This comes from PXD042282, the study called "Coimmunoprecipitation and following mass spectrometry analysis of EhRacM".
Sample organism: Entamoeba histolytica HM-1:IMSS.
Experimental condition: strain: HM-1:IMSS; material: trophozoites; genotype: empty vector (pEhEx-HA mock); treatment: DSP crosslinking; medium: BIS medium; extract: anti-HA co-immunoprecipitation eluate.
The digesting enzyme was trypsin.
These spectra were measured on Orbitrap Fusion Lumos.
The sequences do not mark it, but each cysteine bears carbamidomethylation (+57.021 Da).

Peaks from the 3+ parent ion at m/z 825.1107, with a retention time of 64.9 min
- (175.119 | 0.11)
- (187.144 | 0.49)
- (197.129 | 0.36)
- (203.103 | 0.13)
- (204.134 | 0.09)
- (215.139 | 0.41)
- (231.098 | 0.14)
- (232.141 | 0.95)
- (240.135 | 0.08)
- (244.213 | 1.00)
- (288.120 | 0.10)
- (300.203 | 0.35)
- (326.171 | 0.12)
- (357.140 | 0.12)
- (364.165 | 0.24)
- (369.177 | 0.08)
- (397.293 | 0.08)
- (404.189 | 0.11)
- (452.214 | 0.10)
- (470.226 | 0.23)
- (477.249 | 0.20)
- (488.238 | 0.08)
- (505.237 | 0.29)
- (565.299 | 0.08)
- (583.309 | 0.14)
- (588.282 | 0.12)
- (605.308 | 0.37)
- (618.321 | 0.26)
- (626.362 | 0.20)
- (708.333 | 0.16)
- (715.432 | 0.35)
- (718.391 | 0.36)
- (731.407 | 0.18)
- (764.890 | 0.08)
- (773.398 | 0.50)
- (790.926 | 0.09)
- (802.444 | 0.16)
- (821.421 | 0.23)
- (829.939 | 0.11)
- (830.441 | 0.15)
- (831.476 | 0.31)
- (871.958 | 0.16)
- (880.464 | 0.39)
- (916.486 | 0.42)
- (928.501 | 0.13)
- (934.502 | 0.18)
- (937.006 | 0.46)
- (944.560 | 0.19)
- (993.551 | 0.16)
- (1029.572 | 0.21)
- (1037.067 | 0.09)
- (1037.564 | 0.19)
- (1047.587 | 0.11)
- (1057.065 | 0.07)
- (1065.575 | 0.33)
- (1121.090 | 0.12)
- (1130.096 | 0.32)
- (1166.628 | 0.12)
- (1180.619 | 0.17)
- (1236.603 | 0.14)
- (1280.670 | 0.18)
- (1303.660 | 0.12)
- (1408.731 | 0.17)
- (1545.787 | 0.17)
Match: ITEGSILTIHQNHLNALITGN(deam)GR [0.99]
Modified residues: deamidation on N21; Formula: C106H177N33O35; Share of listed intensity explained: 63%; Cleavages seen: 20 of 22; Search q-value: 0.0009; Protein's organism: Entamoeba histolytica; Precursor neutral mass: 2472.310 Da
Interpreted peaks:
y1 175.119
a2 187.144
b2-H2O 197.129
int TE-CO 203.103
b2 215.139
int TE 231.098
y2 232.141
int TEG 288.120
b3-H2O 326.171
y4 404.189
b5-H2O 470.226
b5 488.238
y5 505.237
b6-H2O 583.309
y6 618.321
y7 731.407
y14-NH3^2 764.890
y14^2 773.398
y8 802.444
y15-NH3^2 821.421
y15^2 829.939
y15^2 13C 830.441
b16^2 871.958
y16^2 880.464
y9 916.486
b17^2 928.501
y17^2 937.006
y18^2 993.551
y10 1029.572
y19^2 1037.067
y19^2 13C 1037.564
b10-H2O 1047.587
y20-NH3^2 1057.065
y21-H2O^2 1121.090
y21^2 1130.096
y11 1166.628
y22^2 1180.619
y12 1280.670
y13 1408.731
y14 1545.787